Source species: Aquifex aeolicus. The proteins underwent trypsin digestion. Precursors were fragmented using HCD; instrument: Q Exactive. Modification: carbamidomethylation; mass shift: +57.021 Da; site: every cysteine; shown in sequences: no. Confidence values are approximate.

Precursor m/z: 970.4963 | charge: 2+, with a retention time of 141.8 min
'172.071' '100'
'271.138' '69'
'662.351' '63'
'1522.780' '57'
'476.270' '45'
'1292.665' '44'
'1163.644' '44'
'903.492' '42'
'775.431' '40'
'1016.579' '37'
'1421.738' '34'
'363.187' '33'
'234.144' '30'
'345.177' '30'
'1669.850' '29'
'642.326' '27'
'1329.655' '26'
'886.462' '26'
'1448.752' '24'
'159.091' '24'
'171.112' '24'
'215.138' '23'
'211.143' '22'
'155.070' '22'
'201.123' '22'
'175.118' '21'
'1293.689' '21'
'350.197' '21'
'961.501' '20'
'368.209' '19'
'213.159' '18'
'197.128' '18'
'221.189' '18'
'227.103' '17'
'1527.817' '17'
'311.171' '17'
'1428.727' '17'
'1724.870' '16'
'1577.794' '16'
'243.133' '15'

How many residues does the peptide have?
Residues: 16.

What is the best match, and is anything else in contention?
GNVFTEEFIQLWIESK
How sure: very high

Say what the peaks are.
234.144 y2; 363.187 y3; 476.270 y4; 662.351 y5; 775.431 y6; 903.492 y7; 1016.579 y8; 1163.644 y9; 1292.665 y10; 1421.738 y11; 1522.780 y12; 1669.850 y13; 172.071 b2; 271.138 b3; 1577.794 b13; 345.177 y3-H2O; 886.462 y7-NH3; 961.501 parent-H2O++; 215.138 internal IE-CO; 243.133 internal IE; 159.091 immonium W

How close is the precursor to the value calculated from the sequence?
Expected m/z 970.4936; deviation +2.7 ppm.